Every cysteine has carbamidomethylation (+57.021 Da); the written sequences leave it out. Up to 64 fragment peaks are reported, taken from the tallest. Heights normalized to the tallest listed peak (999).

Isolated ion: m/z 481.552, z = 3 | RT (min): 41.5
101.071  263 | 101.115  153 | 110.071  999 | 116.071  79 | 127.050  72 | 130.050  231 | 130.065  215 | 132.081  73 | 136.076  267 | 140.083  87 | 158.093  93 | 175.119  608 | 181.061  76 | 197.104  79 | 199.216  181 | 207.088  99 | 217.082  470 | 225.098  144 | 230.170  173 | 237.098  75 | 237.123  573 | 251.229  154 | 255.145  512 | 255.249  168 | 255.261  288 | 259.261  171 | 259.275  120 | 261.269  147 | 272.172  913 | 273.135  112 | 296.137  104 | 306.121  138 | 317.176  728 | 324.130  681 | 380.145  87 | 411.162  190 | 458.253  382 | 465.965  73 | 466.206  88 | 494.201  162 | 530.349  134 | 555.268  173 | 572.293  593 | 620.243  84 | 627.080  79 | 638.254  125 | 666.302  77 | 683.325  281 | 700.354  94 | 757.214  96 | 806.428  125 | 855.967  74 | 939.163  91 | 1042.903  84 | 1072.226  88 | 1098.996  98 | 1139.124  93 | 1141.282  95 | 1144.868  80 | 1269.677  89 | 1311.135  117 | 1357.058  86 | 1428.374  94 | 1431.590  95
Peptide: DAHSTSGSQNWPR
Chance of being right: 99%
Formula: C59H87N21O22; Calculated mass: 1441.6335 Da; Share of listed intensity explained: 50%; Backbone bonds with an ion: 7 of 12; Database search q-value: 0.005; Source protein: Apextrin-like protein (apelB, G0YL86); Location: 77-89; Order not fixed by the main ion series: D1-H3, T5-S8
Matched peaks:
101.071,imm. Q
110.071,imm. H
158.093,y1-NH3
175.119,y1
197.104,HS-CO internal
207.088,HS-H2O internal
225.098,HS internal
255.145,y2-NH3
272.172,y2
296.137,a3
306.121,b3-H2O
324.130,b3
411.162,b4
458.253,y3
494.201,b5-H2O
555.268,y4-NH3
572.293,y4
638.254,b7-H2O
683.325,y5-NH3
700.354,y5

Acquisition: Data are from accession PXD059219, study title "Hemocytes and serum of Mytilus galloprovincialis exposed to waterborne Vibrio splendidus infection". Derived from Mytilus galloprovincialis. The sample: run type: fraction series; material: hemocytes; tmt mix: 5 control and 5 Vibrio splendidus infected pools; fraction: high pH fraction 1. For digestion, trypsin was used. Note that the instrument was LTQ Orbitrap Elite.